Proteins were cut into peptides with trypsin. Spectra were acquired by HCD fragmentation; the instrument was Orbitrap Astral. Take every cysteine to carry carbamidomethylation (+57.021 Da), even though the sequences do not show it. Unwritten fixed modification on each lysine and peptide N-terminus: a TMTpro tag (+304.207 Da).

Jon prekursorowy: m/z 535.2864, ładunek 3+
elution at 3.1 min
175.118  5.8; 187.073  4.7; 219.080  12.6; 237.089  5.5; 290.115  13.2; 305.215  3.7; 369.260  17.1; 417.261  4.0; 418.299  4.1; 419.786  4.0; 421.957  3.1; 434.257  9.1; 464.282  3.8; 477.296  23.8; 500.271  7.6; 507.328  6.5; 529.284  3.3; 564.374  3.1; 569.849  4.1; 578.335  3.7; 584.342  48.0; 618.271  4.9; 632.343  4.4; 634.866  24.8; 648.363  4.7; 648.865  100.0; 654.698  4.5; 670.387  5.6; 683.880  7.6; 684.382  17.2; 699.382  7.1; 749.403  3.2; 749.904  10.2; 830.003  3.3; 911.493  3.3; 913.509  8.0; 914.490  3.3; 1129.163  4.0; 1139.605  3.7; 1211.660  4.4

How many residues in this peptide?
Its length is 9 residues.

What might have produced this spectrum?
- KTDDVEAMS 0.99

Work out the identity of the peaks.
- 219.080: y2-H2O
- 237.089: y2
- 290.115: y3-H2O
- 305.215: whole tag
- 369.260: b1 2+
- 419.786: b2 2+
- 477.296: b3 2+
- 529.284: precursor-H2O 3+
- 584.342: b5 2+
- 648.865: b6 2+
- 684.382: b7 2+
- 749.904: b8 2+

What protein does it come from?
Microtubule-associated protein 1B (MAP1B, P46821), residues 1477 to 1485.

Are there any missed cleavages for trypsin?
missed=1; after K1.

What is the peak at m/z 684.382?
m/z 684.382 represents b7 2+, namely the first 7 residues (KTDDVEA), charge 2+.

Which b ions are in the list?
b1, b2, b3, b5, b6, b7 and b8.